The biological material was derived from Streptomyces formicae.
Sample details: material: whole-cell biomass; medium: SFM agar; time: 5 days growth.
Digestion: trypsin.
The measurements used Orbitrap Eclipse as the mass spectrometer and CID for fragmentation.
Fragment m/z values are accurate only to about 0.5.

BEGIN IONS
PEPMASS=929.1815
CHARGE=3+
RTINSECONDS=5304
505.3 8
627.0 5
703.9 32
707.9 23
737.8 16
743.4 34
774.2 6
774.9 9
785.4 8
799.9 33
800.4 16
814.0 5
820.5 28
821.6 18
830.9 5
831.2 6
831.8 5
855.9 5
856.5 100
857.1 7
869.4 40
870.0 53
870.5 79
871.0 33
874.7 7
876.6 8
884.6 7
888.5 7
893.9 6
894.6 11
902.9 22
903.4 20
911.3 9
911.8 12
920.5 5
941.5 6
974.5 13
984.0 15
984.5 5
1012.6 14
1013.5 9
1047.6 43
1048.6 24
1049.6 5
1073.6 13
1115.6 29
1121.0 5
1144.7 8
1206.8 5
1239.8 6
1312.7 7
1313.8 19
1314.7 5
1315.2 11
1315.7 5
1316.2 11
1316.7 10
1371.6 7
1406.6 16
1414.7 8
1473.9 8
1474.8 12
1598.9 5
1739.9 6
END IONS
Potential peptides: {"(tmtpro)-AEISDVQPPAPHNIANALAAAALAR": "90%"}
Modified residues: a TMTpro tag on the N-terminus
Monoisotopic mass: 2784.5207 Da
Mass error: +0.7 ppm
Matched intensity: 28%
Backbone bonds with an ion: 9 of 24
From protein: UDP-N-acetylmuramoylalanine--D-glutamate ligase (murD, A0A291Q6L4)
Protein positions: 286-310
Taxon: Streptomyces formicae
Neutral mass: 2784.523 Da
Fragment annotation:
941.5  y10+
1012.6  y11+
1239.8  y13+
1473.9  y15+
737.8  y15++
870.5  y18++
984.0  y20++
505.3  b2+
820.5  b5+
1047.6  b7+
1144.7  b8+
1312.7  b10+
774.2  b12++
831.2  b13++
1013.5  y11+ isotope
1048.6  b7+ isotope